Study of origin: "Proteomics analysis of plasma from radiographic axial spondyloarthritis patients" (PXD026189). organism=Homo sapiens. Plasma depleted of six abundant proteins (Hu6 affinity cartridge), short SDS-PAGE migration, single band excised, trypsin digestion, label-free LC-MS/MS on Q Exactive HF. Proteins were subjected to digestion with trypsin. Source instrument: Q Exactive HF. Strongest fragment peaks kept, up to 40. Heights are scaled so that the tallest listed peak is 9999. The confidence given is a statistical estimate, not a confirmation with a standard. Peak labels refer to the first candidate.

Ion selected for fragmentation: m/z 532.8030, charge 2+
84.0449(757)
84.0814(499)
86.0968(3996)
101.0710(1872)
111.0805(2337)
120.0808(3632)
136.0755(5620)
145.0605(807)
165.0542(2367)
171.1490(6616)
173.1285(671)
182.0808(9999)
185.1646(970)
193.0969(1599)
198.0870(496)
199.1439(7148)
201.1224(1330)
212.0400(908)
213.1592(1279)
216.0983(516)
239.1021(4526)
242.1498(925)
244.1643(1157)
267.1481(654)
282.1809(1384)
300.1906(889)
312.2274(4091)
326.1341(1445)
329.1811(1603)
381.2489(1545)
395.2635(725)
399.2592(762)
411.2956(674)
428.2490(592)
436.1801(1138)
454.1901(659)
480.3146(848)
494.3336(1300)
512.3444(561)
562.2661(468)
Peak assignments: y1 182.0808, y2 239.1021, y3 326.1341, y4 454.1901, b2 199.1439, b3 312.2274, b4 411.2956, y4-H2O 436.1801, b5-H2O 480.3146, a2 171.1490, internal SG 145.0605, internal SL-CO 173.1285, internal VL-CO 185.1646, internal QS-H2O 198.0870, internal SL 201.1224, internal VL 213.1592, internal QS 216.0983, internal LQ 242.1498, internal LVS-H2O 282.1809, internal LVS 300.1906, internal SLQ 329.1811, internal VLVS 399.2592, internal VSLQ 428.2490, immonium Q-NH3 84.0449, immonium L/I 86.0968, immonium Q 101.0710, immonium Y 136.0755
Peptide: VVLVSLQSGY (99%)
Modifications: none
Intensity explained: 78%
Bond coverage: 7 of 9
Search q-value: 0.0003
Species: Homo sapiens
Precursor neutral mass: 1063.591 Da
Specificity: one end was not made by the enzyme